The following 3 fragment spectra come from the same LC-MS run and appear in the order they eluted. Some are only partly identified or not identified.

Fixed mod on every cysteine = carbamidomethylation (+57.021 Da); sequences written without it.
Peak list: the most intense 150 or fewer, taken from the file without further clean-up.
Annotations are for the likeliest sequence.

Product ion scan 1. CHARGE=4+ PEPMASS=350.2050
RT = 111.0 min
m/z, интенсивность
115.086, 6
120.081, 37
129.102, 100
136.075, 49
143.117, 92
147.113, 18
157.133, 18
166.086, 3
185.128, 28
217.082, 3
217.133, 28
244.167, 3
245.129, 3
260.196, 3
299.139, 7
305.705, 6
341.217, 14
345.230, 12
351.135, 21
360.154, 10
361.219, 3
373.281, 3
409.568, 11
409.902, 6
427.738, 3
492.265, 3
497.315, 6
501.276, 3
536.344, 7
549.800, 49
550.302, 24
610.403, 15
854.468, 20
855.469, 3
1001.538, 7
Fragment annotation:
m/z 147.11: y1 +K
m/z 244.17: y2 +P
m/z 341.22: y3 +P
m/z 497.32: y4 +R
m/z 610.40: y5 +L
m/z 305.71: y5 2+
m/z 854.47: y7 +ED
m/z 427.74: y7 2+
m/z 1001.54: y8 +F
m/z 501.28: y8 2+
m/z 549.80: y9 2+ +P
m/z 409.57: y10 3+ +K
m/z 129.10: y1-H2O
m/z 492.27: y8-H2O 2+
m/z 143.12: a2
m/z 217.13: int(PF-CO)
m/z 245.13: int(PF)
m/z 120.08: imm. F
m/z 409.90: y10 3+ M+1
m/z 550.30: y9 2+ M+1
m/z 855.47: y7 M+1
Peptide candidates:
1. GLKPFEDLRPPK picked at isotope +1, about even
2. GLKPFDELRPPK picked at isotope +1, about even

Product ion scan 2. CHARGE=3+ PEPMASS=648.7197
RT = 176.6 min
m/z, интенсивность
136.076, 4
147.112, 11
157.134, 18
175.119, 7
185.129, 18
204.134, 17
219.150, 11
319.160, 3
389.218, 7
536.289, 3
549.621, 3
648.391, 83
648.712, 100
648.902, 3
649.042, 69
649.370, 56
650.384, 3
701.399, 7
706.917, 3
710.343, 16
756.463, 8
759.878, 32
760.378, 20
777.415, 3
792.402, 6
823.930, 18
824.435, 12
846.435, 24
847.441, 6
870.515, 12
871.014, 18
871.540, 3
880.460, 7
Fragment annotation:
m/z 147.11: y1 +K
m/z 204.13: y2 +G
m/z 319.16: y3 +D
m/z 650.38: b12 2+
m/z 706.92: b13 2+ +I
m/z 756.46: b14 2+ +V
m/z 870.52: b16 2+ +ID
m/z 136.08: imm. Y
m/z 871.01: b16 2+ M+1
Peptide candidates:
1. RRVPLSGVYLASIVIDGK picked at isotope +1, highly likely
Bond coverage: 6 of 17

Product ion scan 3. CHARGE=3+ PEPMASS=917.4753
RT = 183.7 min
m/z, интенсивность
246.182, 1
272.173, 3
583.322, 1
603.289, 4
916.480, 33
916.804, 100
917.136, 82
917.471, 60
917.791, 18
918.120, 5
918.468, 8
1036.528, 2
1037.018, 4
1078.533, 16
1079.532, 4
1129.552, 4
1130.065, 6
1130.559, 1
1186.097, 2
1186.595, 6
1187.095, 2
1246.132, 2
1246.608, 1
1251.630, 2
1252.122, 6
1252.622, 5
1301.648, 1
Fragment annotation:
m/z 246.18: y2 +VK
m/z 583.32: b5
m/z 1036.53: b20 2+
m/z 1129.55: b22 2+ +EG
m/z 1186.10: b23 2+ +L
m/z 1251.63: b24 2+ +M
m/z 916.48: precursor 3+
m/z 1186.60: b23 2+ M+1
m/z 1187.10: b23 2+ M+2
m/z 1252.12: b24 2+ M+1
m/z 1252.62: b24 2+ M+2
Peptide candidates:
1. TRPLDEAISSAGGVRFEGLDEGLMVK picked at isotope +3, about even

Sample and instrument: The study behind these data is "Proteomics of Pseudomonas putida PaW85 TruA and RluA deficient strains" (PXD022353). Species sampled: Pseudomonas putida KT2440. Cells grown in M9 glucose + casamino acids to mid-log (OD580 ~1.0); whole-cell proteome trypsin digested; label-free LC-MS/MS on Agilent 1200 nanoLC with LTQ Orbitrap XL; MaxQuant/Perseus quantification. Proteins were digested with trypsin. The peptides were measured on LTQ Orbitrap XL.